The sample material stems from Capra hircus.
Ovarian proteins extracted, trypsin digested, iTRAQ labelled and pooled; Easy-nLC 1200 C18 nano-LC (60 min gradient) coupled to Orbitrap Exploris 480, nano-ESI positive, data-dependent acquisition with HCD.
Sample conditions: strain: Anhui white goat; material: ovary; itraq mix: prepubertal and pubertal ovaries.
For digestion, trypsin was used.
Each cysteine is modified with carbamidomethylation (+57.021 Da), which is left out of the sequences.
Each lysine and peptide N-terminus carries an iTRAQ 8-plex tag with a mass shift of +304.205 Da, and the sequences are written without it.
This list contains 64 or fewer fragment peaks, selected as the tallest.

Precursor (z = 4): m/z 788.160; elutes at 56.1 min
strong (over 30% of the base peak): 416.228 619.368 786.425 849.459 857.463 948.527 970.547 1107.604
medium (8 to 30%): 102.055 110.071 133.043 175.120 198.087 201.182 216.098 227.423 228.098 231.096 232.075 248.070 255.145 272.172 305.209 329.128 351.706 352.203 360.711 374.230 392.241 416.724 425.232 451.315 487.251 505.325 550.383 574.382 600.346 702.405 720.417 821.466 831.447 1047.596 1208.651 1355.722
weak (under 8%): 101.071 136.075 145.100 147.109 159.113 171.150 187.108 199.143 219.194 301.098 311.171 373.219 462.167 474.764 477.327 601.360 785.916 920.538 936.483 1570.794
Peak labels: {"175.120": "y(1) +R", "272.172": "y(2) +P", "373.219": "y(3) +T", "600.346": "y(5) +IN", "786.425": "y(6) +W", "857.463": "y(7) +A", "970.547": "y(8) +L", "1107.604": "y(9) +H", "1208.651": "y(10) +T", "1355.722": "y(11) +F", "1570.794": "y(13) +SQ", "785.916": "y(13)(2+)", "936.483": "y(16)(2+) +SVD", "392.241": "b(1) +S", "505.325": "b(2) +I", "619.368": "b(3) +N", "720.417": "b(4) +T", "849.459": "b(5) +E", "948.527": "b(6) +V", "1047.596": "b(7) +V", "255.145": "y(2)-17", "601.360": "b(3)-18", "702.405": "b(4)-18", "831.447": "b(5)-18", "477.327": "a(2)", "821.466": "a(5)", "920.538": "a(6)", "159.113": "int(SV-28)", "171.150": "int(VV-28)", "187.108": "int(SV)", "198.087": "int(NT-18)", "199.143": "int(VV)", "216.098": "int(NT)", "231.096": "int(TE)", "232.075": "int(AC)", "248.070": "int(CS)", "462.167": "int(CSVD)", "101.071": "Q immonium", "102.055": "E immonium", "110.071": "H immonium", "133.043": "C(cam) immonium"}
Peptide call: SINTEVVACSVDSQFTHLAWINTPR
Probability: 90%
Mods: only the fixed ones
Monoisotopic mass: 3148.5918 Da
Backbone bonds with an ion: 19 of 24
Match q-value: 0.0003
Protein: thioredoxin-dependent peroxiredoxin (PRDX4, A0A452FPK6)
Measured neutral mass: 3148.611 Da
Stretches of unproven order: A8-C9, S10-D12, S13-Q14, I21-N22